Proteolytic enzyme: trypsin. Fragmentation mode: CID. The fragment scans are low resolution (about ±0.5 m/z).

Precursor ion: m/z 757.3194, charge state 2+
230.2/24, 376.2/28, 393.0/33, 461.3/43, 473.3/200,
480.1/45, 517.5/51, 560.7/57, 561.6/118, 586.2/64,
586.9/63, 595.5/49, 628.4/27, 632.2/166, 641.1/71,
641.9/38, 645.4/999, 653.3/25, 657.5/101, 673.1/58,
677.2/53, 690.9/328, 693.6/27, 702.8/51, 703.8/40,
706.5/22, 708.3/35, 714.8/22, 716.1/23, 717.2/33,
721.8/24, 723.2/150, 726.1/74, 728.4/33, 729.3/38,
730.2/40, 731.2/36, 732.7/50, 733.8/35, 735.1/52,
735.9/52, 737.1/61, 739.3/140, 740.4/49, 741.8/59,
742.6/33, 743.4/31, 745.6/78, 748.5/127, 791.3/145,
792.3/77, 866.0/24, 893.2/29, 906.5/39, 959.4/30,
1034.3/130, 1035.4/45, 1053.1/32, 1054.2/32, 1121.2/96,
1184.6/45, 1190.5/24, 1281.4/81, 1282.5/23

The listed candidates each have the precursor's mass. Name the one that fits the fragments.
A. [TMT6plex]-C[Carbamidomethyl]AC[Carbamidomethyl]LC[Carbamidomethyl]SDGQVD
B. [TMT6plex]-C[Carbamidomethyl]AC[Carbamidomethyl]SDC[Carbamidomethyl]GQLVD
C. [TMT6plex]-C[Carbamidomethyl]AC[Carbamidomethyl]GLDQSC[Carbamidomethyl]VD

Which one? C, [TMT6plex]-C[Carbamidomethyl]AC[Carbamidomethyl]GLDQSC[Carbamidomethyl]VD. Matched b and y ions: 4 for A, 6 for B and 11 for C.

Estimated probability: 0.99
Peak assignments: 723.2 y6, 791.3 b5, 1034.3 b7, 748.5 precursor-H2O++, 1121.2 b8, 1281.4 b9, 792.3 b5 M+1, 480.1 y4, 393.0 y3, 893.2 y8, 1282.5 b9 M+1